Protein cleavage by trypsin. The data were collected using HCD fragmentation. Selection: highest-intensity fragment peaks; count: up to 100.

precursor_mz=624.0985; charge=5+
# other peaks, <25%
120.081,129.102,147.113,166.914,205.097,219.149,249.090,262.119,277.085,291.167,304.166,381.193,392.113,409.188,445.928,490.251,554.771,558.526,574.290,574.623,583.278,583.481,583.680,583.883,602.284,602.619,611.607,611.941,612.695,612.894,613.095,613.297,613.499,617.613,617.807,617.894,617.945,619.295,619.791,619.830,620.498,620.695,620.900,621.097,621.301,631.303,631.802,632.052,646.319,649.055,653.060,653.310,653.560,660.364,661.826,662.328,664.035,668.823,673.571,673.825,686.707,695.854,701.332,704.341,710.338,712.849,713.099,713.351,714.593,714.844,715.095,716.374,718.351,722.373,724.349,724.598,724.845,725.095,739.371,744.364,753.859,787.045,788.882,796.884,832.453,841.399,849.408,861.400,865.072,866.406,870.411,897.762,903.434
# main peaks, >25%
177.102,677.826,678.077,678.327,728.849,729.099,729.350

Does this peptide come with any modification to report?
Yes, it bears oxidation on M20.

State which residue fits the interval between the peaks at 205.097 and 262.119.
The two peaks differ by 57.022; this matches glycine (G), residue mass 57.021.

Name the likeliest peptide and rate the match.
1. GFGFVSYEKHEDANKAVEEM[+15.9949]NGKEISGK - 99%

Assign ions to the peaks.
120.081 (imm(F)); 129.102 (y1-H2O); 147.113 (y1); 177.102 (a2); 205.097 (b2); 262.119 (b3); 291.167 (y3); 304.166 (internal-GFV); 381.193 (a4); 409.188 (b4); 490.251 (y9^2); 554.771 (y10^2); 574.290 (y16^3); 574.623 (y16^3 iso1); 583.278 (y26^5); 583.481 (y26^5 iso1); 583.680 (y26^5 iso2); 583.883 (y26^5 iso3); 612.695 (y27^5); 612.894 (y27^5 iso1); 613.095 (y27^5 iso2); 613.297 (y27^5 iso3); 619.295 (y11^2); 619.791 (y11^2 iso1); 620.498 (precursor-H2O^5); 620.695 (precursor-NH3^5); 620.900 (precursor-NH3^5 iso1); 621.097 (precursor-NH3^5 iso2); 621.301 (precursor-NH3^5 iso3); 668.823 (y12^2); 701.332 (y19^3); 704.341 (y13^2); 787.045 (y21^3); 832.453 (y8); 841.399 (y22^3); 870.411 (y23^3); 903.434 (y24^3)